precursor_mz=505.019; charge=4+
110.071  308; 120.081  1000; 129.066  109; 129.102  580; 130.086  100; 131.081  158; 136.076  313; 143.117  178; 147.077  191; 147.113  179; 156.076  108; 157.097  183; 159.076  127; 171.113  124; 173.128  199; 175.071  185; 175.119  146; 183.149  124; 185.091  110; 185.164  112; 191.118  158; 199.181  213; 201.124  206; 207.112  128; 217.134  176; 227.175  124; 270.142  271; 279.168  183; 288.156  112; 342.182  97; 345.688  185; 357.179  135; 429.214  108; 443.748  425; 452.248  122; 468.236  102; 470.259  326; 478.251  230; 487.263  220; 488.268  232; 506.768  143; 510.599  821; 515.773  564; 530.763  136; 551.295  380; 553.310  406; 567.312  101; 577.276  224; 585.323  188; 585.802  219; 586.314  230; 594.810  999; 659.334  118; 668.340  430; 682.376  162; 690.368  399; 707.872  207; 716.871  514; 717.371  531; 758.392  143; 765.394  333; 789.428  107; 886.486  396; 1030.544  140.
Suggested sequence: SSILSPPFSAGSPVHSYRK [very high]
Molecular formula: C91H141N25O27
Explained intensity: 84%
Neutral mass: 2016.047 Da
Stretches of unproven order: L4-S5, S16-R18
Annotation: 110.071 [H immonium]; 120.081 [F immonium]; 129.066 [int AG]; 129.102 [y1-H2O]; 130.086 [y1-NH3]; 131.081 [int SA-CO]; 136.076 [Y immonium]; 147.077 [a2]; 147.113 [y1]; 157.097 [int SP-CO]; 159.076 [int SA]; 173.128 [int SI-CO]; 175.071 [b2]; 185.091 [int SP]; 199.181 [int IL-CO]; 201.124 [int SI]; 227.175 [int IL]; 270.142 [b3-H2O]; 288.156 [b3]; 342.182 [int PPF]; 345.688 [y5++]; 429.214 [int SPPF]; 443.748 [y7++]; 470.259 [b5-H2O]; 478.251 [y13+++]; 487.263 [y8++]; 488.268 [b5]; 506.768 [y9-H2O++]; 510.599 [y14+++]; 515.773 [y9++]; 551.295 [y10++]; 553.310 [y4]; 567.312 [b6-H2O]; 585.323 [b6]; 585.802 [y11-H2O++]; 594.810 [y11++]; 659.334 [y12-H2O++]; 668.340 [y12++]; 682.376 [b7]; 690.368 [y5]; 707.872 [y13-H2O++]; 716.871 [y13++]; 717.371 [y13++ 13C]; 765.394 [y14++]; 789.428 [y6]; 886.486 [y7]; 1030.544 [y9]

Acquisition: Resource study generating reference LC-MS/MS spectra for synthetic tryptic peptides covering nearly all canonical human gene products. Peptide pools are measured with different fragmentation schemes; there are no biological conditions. Spectra were acquired by HCD fragmentation. Source: synthetic peptides.